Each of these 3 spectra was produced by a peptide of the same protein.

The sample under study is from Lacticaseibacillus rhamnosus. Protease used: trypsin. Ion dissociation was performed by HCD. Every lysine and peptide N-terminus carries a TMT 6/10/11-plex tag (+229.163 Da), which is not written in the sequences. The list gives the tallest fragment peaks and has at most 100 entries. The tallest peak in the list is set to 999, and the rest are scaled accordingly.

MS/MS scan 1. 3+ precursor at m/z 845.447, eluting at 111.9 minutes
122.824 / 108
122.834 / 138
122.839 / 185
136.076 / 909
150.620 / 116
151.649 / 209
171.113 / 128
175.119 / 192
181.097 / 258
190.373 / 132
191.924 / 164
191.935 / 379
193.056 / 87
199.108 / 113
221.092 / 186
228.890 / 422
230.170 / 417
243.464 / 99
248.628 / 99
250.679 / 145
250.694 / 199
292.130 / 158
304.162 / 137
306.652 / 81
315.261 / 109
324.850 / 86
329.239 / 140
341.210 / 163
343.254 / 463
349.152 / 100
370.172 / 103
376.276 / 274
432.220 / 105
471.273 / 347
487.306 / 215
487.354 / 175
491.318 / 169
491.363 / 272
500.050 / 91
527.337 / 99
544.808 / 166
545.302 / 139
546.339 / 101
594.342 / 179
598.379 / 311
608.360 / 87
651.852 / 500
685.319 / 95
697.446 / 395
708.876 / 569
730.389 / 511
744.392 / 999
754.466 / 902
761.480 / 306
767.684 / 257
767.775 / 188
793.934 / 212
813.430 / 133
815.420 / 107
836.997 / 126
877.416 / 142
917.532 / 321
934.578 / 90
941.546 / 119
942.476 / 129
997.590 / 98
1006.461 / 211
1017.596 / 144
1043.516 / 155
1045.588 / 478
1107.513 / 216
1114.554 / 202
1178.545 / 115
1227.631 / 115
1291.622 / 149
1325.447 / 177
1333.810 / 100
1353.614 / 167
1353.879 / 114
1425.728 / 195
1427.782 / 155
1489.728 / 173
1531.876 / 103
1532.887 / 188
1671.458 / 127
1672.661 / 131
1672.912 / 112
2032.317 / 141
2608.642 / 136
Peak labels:
136.076: imm(Y)
175.119: y(1)
230.170: tag ion
304.162: y(2)
315.261: a(1)
343.254: b(1)
349.152: internal-GYQ
432.220: y(3)
527.337: b(3)
545.302: y(4)
598.379: b(4)
697.446: b(5)
730.389: y(6)
754.466: b(6)
877.416: y(7)
917.532: b(7)
1006.461: y(8)
1017.596: a(8)
1043.516: y(9)-CH4SO
1045.588: b(8)
1107.513: y(9)
1114.554: y(10)-CH4SO
1178.545: y(10)
1227.631: y(11)-CH4SO
1291.622: y(11)
1425.728: y(13)-CH4SO
1489.728: y(13)
Leading candidate: IPSAVGYQPTLATEM[+15.9949]GQLQER (confident, 99%)

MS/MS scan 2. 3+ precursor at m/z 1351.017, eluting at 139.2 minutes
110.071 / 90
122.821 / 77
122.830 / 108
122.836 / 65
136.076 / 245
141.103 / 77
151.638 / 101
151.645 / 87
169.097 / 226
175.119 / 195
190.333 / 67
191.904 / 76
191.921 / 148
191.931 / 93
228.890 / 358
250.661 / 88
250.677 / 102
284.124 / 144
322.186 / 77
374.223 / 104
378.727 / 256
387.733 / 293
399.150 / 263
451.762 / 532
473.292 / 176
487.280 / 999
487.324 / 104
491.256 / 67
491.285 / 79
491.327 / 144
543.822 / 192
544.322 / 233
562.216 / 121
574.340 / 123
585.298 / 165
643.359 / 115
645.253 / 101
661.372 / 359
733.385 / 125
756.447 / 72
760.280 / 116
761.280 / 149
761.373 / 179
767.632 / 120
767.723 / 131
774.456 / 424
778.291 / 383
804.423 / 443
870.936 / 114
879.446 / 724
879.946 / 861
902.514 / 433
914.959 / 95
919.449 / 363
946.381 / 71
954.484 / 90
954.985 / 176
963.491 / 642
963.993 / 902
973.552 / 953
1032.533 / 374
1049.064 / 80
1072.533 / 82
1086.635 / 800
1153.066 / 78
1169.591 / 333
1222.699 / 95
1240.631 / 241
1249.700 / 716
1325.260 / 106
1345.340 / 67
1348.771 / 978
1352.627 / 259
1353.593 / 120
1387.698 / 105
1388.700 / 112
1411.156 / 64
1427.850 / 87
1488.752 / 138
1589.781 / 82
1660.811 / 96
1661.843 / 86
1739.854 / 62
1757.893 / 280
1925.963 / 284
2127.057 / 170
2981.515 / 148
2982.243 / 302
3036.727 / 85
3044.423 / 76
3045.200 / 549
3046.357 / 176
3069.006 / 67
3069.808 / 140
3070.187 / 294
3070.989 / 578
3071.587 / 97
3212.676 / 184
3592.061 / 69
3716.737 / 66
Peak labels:
110.071: imm(H)
136.076: imm(Y)
141.103: internal-PA-CO
169.097: internal-PA
175.119: y(1)
284.124: internal-PAD
322.186: internal-AHL
374.223: b(2)
399.150: internal-PADD
473.292: b(3)
562.216: internal-PADDY
574.340: b(4)
585.298: y(10)++
643.359: b(5)-H2O
661.372: b(5)
733.385: y(6)
756.447: b(6)-H2O
774.456: b(6)
804.423: y(7)
870.936: y(16)-NH3++
879.446: y(16)++
879.946: y(16)++ iso1
902.514: b(7)
914.959: y(17)++
919.449: y(8)
954.484: y(18)-H2O++
954.985: y(18)-NH3++
963.491: y(18)++
963.993: y(18)++ iso1
973.552: b(8)
1032.533: y(9)
1086.635: b(9)
1153.066: y(21)++
1169.591: y(10)
1240.631: y(11)
1249.700: b(10)
1345.340: parent-NH3+++
1348.771: b(11)
1387.698: y(12)
1388.700: y(12) iso1
1488.752: y(13)
1589.781: y(14)
1757.893: y(16)
1925.963: y(18)
Leading candidate: GSVTSIQAIYVPADDYTDPAPATTFAHLDATTNLER (confident, 99%)

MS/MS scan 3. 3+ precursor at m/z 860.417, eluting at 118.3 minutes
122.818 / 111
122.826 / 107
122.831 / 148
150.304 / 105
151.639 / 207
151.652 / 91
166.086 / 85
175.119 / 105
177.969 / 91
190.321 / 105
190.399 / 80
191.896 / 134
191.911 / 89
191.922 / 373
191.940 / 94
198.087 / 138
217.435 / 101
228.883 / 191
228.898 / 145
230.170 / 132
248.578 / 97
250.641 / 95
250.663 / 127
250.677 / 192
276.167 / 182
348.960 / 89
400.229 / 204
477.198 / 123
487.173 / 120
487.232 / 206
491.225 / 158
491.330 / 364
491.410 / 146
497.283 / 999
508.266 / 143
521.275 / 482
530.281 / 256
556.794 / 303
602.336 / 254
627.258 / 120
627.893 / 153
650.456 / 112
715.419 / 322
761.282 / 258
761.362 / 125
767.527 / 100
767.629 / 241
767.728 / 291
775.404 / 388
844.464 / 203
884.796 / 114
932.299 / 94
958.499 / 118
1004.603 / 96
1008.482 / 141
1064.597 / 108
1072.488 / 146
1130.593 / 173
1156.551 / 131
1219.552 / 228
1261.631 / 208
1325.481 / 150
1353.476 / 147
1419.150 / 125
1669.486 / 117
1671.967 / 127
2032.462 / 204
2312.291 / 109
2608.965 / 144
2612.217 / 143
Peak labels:
175.119: y(1)
230.170: tag ion
400.229: y(4)
497.283: y(5)
602.336: b(4)
715.419: b(5)
844.464: b(6)
958.499: b(7)
1008.482: y(10)-CH4SO
1072.488: y(10)
1130.593: b(9)
1219.552: y(11)
1261.631: b(10)
Leading candidate: ESGVLENTAMVFGQM[+15.9949]NEPPGAR (confident, 99%)

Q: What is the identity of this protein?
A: ATP synthase subunit beta (atpD, A0A171J9P8).

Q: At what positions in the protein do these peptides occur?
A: ESGVLENTAMVFGQMNEPPGAR (201-222), IPSAVGYQPTLATEMGQLQER (268-288), GSVTSIQAIYVPADDYTDPAPATTFAHLDATTNLER (295-330).

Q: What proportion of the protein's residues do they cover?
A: 16% of the protein: 79 of 488 residues.